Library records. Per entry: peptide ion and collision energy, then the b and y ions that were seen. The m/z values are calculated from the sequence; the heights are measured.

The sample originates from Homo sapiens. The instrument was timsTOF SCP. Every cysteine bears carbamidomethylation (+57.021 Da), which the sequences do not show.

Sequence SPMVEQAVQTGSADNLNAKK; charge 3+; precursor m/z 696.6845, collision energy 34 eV
275.208 <251> y2
316.133 <771> b3
344.211 <378> y6²⁺
415.201 <477> b4
460.288 <258> y4
480.759 <555> y9²⁺
509.270 <491> y10²⁺
544.244 <226> b5
559.794 <318> y11²⁺
573.372 <194> y5
623.823 <357> y12²⁺
672.302 <216> b6
687.415 <184> y6
708.876 <629> y14²⁺
743.339 <569> b7
772.905 <431> y15²⁺
802.442 <265> y7
837.426 <367> y16²⁺
842.408 <364> b8
873.479 <205> y8
886.961 <1000> y17²⁺
952.481 <410> y18²⁺
960.511 <293> y9
970.466 <276> b9
971.470 <205> b19²⁺
1001.007 <286> y19²⁺
1017.532 <431> y10
1118.580 <569> y11
1246.639 <134> y12

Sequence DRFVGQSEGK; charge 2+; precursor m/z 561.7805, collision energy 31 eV
333.177 <723> y3
419.204 <542> b3
420.209 <490> y4
518.272 <826> b4
575.294 <478> b5
605.289 <329> y6
703.352 <458> b6
704.357 <1000> y7
790.384 <555> b7
851.426 <613> y8
919.427 <942> b8
976.448 <406> b9

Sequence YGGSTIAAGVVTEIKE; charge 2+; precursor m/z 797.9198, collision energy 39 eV
466.193 <1000> b5
579.277 <646> b6
718.398 <103> y6
721.352 <491> b8
874.488 <466> y8
945.525 <396> y9
1016.562 <207> y10

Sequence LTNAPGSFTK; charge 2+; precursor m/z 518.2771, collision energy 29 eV
400.219 <850> b4
482.261 <1000> y4
539.282 <790> y5
636.335 <700> y6
707.372 <200> y7
821.415 <720> y8
889.441 <400> b9

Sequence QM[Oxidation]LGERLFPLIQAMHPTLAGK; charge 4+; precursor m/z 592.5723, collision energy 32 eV
362.211 <475> y7²⁺
388.255 <497> y4
422.721 <586> b7²⁺
427.731 <894> y8²⁺
463.250 <1000> y9²⁺
489.303 <542> y5
527.279 <514> y10²⁺
583.821 <989> y11²⁺
586.356 <721> y6
640.363 <480> y12²⁺
688.890 <721> y13²⁺
723.415 <341> y7
854.455 <123> y8
925.492 <207> y9
991.503 <346> b8
1053.551 <464> y10

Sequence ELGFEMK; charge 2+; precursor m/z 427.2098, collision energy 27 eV
278.153 <245> y2
300.155 <124> b3
407.196 <395> y3
554.264 <391> y4
611.286 <1000> y5
724.370 <133> y6

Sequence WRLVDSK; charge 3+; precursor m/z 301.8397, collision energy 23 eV
234.145 <1000> y2
343.188 <511> b2
349.172 <671> y3
456.272 <391> b3
555.340 <400> b4
561.324 <227> y5
670.367 <44> b5

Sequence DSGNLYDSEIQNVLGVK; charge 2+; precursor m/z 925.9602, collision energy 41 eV
303.203 <878> y3
374.131 <1000> b4
416.287 <504> y4
487.215 <732> b5
629.398 <862> y6
650.278 <675> b6
757.457 <732> y7
765.305 <260> b7
852.337 <480> b8
999.583 <423> y9
1086.615 <423> y10
1094.464 <585> b10
1201.642 <406> y11
1364.706 <537> y12
1548.718 <480> b14

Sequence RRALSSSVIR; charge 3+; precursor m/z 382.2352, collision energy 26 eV
288.203 <982> y2
379.717 <1000> b7²⁺
384.247 <87> b3
387.271 <817> y3
429.251 <965> b8²⁺
474.303 <843> y4
561.336 <191> y5
648.367 <765> y6
758.427 <383> b7
761.452 <705> y7
832.489 <669> y8
857.495 <600> b8

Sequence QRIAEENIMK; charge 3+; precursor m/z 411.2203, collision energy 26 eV
278.153 <961> y2
285.167 <418> b2
391.237 <425> y3
398.251 <634> b3
469.288 <882> b4
505.280 <294> y4
552.297 <503> y9²⁺
598.331 <556> b5
634.323 <811> y5
727.373 <366> b6
763.365 <405> y6
841.416 <1000> b7

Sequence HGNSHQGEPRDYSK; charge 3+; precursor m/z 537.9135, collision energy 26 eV
234.145 <603> y2
309.131 <433> b3
331.144 <706> b6²⁺
359.654 <505> b7²⁺
396.163 <1000> b4
397.208 <423> y3
424.176 <541> b8²⁺
447.719 <526> y7²⁺
476.230 <438> y8²⁺
533.221 <314> b5
540.259 <320> y9²⁺
608.266 <583> b11²⁺
608.789 <459> y10²⁺
661.280 <170> b6
689.798 <670> b12²⁺
709.326 <639> y12²⁺
733.314 <485> b13²⁺
737.837 <541> y13²⁺
765.389 <217> y6
847.344 <299> b8
894.432 <314> y7
951.453 <521> y8
1079.512 <505> y9

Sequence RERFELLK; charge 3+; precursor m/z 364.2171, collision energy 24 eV
221.630 <455> b3²⁺
260.197 <655> y2
286.151 <413> b2
295.164 <464> b4²⁺
359.685 <1000> b5²⁺
416.227 <719> b6²⁺
442.252 <174> b3
472.769 <332> b7²⁺
502.324 <323> y4
718.363 <94> b5
831.447 <89> b6

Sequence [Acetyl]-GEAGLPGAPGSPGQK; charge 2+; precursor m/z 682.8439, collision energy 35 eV
229.082 <681> b2
275.171 <589> y2
470.225 <436> b5
567.277 <350> b6
798.410 <221> y9
849.410 <724> b10
895.463 <1000> y10
1033.495 <399> b12
1090.516 <834> b13
1136.606 <282> y13
1218.575 <724> b14